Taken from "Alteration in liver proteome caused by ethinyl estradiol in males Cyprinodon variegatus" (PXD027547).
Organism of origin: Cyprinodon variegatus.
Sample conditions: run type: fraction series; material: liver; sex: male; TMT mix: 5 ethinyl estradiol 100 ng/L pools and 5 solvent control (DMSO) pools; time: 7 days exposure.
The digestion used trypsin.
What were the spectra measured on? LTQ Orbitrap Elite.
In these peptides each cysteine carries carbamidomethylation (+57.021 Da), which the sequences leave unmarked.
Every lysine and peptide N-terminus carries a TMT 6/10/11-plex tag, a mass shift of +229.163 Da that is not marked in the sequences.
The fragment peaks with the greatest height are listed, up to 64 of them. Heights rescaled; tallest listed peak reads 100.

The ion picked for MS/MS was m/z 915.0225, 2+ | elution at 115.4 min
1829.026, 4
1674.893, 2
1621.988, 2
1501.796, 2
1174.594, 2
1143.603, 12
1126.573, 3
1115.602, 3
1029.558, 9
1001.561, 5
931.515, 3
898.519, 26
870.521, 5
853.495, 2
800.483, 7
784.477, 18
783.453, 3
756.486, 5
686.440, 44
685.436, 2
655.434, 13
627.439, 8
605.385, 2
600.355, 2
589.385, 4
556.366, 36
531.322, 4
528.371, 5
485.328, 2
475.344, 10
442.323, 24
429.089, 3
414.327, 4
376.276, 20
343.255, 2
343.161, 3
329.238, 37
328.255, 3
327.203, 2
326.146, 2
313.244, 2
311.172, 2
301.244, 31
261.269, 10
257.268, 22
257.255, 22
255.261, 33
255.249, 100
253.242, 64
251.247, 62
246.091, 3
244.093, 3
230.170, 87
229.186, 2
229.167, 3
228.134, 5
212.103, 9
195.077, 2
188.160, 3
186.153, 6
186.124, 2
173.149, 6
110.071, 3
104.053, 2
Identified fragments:
m/z 230.170: cleaved tag
m/z 686.440: y4
m/z 329.238: b1
m/z 556.366: b3
m/z 301.244: a1
m/z 898.519: b6
m/z 442.323: b2
m/z 376.276: y1
m/z 784.477: b5
m/z 655.434: b4
m/z 1143.603: b8
m/z 475.344: y2
m/z 1029.558: b7
m/z 627.439: a4
m/z 800.483: y5
m/z 1001.561: a7
m/z 756.486: a5
m/z 528.371: a3
m/z 870.521: a6
m/z 1829.026: precursor
m/z 414.327: a2
m/z 589.385: y3
m/z 931.515: y6
m/z 1115.602: a8
m/z 1126.573: b8-NH3
m/z 783.453: y5-NH3
m/z 343.161: NVE internal
m/z 311.172: PNV internal
m/z 327.203: LNV internal
m/z 326.146: NPN internal
m/z 104.053: M immonium
Leading candidate: VLNVENMNPNVK
Confidence: firm
Elemental formula: C74[13C]8H139N19[15N]2O23S | Calculated mass: 1828.0282 Da | Precursor mass error: +1.2 ppm | Matched intensity: 53% | Source protein: alanine transaminase (A0A3Q2CKY3) | Taxon: Cyprinodon variegatus | Stretches of unproven order: none